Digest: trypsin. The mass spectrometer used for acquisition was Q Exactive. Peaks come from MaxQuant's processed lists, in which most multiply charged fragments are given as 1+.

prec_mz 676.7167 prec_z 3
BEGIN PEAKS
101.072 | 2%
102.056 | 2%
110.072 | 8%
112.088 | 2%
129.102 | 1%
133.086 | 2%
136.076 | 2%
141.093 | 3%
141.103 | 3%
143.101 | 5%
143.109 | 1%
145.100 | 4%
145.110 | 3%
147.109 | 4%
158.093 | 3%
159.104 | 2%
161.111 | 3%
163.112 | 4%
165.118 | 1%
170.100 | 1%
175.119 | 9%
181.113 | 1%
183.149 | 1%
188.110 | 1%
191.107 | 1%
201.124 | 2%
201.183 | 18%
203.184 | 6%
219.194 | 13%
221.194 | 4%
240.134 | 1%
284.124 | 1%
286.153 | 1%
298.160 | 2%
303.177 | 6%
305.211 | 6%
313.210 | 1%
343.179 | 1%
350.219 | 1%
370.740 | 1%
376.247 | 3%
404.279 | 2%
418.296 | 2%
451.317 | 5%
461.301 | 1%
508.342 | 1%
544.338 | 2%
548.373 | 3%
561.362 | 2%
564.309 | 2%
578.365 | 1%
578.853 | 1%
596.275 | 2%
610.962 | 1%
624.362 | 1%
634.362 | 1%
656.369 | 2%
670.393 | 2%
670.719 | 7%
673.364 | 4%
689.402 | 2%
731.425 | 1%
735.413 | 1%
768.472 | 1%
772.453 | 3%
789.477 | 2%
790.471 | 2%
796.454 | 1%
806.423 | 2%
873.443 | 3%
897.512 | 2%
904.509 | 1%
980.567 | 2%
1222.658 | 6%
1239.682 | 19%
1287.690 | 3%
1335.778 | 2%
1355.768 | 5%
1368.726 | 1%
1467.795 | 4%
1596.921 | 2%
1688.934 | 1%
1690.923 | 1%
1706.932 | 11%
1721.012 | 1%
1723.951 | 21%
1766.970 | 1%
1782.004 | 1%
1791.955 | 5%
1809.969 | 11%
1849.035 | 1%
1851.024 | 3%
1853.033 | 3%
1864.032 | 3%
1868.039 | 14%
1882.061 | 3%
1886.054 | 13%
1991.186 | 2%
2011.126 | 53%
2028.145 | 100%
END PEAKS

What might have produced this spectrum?
QK[iTRAQ8plex]VEPLRAELQEGAR, 99%

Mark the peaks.
101.072 a1, 102.056 imm(E), 112.088 imm(R-NH3), 158.093 y1-NH3, 175.119 y1, 286.153 y3-NH3, 303.177 y3, 305.211 intact tag, 544.338 b2-NH3, 561.362 b2, 578.365 b7^2+, 670.719 parent-H2O^3+, 673.364 y6, 772.453 b4-NH3, 789.477 b4, 873.443 y8, 1222.658 y11-NH3, 1239.682 y11, 1368.726 y12, 1467.795 y13, 2028.145 parent